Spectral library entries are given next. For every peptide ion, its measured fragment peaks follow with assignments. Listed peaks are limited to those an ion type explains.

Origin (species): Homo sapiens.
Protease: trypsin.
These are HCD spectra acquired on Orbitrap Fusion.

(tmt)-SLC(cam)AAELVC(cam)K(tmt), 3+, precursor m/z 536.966
{133.043, 8.5} C(cam) immonium
{143.080, 5.4} internal-AA
{201.086, 15.3} internal-AE
{230.170, 47.3} tag ion
{243.132, 6.6} internal-EL
{268.655, 8.9} y(2)^2+
{317.202, 9.0} b(1)
{376.274, 47.3} y(1)
{430.283, 12.6} b(2)
{562.314, 7.1} a(3)
{590.312, 41.5} b(3)
{635.372, 49.7} y(3)
{661.351, 64.3} b(4)
{732.390, 61.4} b(5)
{748.454, 9.4} y(4)
{833.433, 16.0} a(6)
{861.432, 100.0} b(6)
{974.506, 10.5} b(7)
Conf.: 0.99

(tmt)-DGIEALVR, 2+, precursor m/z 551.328
{157.108, 2.9} y(1)-18
{157.133, 3.3} internal-AL-28
{158.092, 18.9} y(1)-17
{175.119, 100.0} y(1)
{185.129, 4.9} internal-AL
{185.164, 3.4} internal-LV-28
{201.088, 3.0} internal-EA
{213.161, 3.0} internal-LV
{230.170, 49.4} tag ion
{257.160, 14.3} y(2)-17
{274.187, 7.8} y(2)
{294.182, 2.8} y(5)^2+
{300.155, 4.1} internal-GIE
{345.196, 15.4} b(1)
{370.244, 3.2} y(3)-17
{371.194, 3.0} internal-GIEA
{402.214, 10.0} b(2)
{458.309, 20.1} y(4)
{487.311, 10.5} a(3)
{515.299, 20.2} b(3)
{587.350, 5.7} y(5)
{616.351, 5.7} a(4)
{644.344, 47.9} b(4)
{687.390, 8.1} a(5)
{700.437, 3.4} y(6)
{715.381, 75.4} b(5)
{757.457, 42.2} y(7)
{828.464, 31.4} b(6)
Conf.: 0.99

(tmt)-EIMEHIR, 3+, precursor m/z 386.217
{157.109, 3.3} y(1)-18
{158.092, 36.3} y(1)-17
{175.119, 100.0} y(1)
{213.134, 23.6} y(3)^2+
{229.120, 2.4} y(5)^3+
{230.170, 58.1} tag ion
{249.098, 15.8} internal-EH-18
{251.151, 6.8} internal-HI
{267.109, 8.9} internal-EH
{268.651, 4.2} y(4)-18^2+
{271.176, 6.2} y(2)-17
{288.203, 33.5} y(2)
{331.216, 18.7} a(1)
{359.212, 98.9} b(1)
{380.194, 3.6} internal-EHI
{398.148, 2.2} internal-MEH
{408.234, 6.1} y(3)-17
{425.260, 40.0} y(3)
{444.300, 21.8} a(2)
{472.296, 57.8} b(2)
{536.292, 7.9} y(4)-18
{554.302, 26.5} y(4)
{575.342, 4.8} a(3)
{603.335, 16.9} b(3)
{685.345, 11.2} y(5)
{704.380, 5.3} a(4)
{732.375, 6.8} b(4)
{798.424, 2.3} y(6)
Conf.: 0.99

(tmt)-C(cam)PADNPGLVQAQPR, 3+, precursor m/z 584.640
{155.081, 32.1} internal-PG
{158.092, 3.5} y(1)-17
{172.108, 3.1} internal-QA-28
{175.118, 13.3} y(1)
{185.165, 6.3} internal-LV-28
{200.102, 8.5} internal-QA
{212.102, 3.7} internal-NP
{213.159, 2.9} internal-LV
{228.134, 13.5} internal-VQ
{230.076, 7.4} internal-DN
{230.169, 19.7} tag ion
{255.144, 34.4} y(2)-17
{268.165, 13.5} internal-PGL
{269.124, 3.9} internal-NPG
{270.181, 3.2} internal-GLV
{272.171, 31.5} y(2)
{284.123, 4.7} internal-PAD
{299.170, 4.4} internal-VQA
{328.160, 5.6} internal-QAQ
{362.205, 15.7} a(1)
{367.231, 3.1} internal-PGLV
{383.203, 4.9} y(3)-17
{390.199, 79.4} b(1)
{400.227, 12.7} y(3)
{471.267, 45.2} y(4)
{487.252, 5.2} b(2)
{530.291, 7.2} a(3)
{558.290, 23.3} b(3)
{582.302, 11.1} y(5)-17
{599.323, 73.1} y(5)
{673.315, 75.3} b(4)
{698.392, 81.0} y(6)
{769.344, 4.3} b(5)-18
{770.333, 7.2} b(5)-17
{787.358, 100.0} b(5)
{794.454, 2.8} y(7)-17
{811.475, 37.0} y(7)
{851.475, 3.8} y(8)-17
{868.500, 30.1} y(8)
{884.412, 3.2} b(6)
{924.411, 12.7} b(7)-17
{941.431, 29.3} b(7)
{965.555, 11.1} y(9)
Conf.: 0.99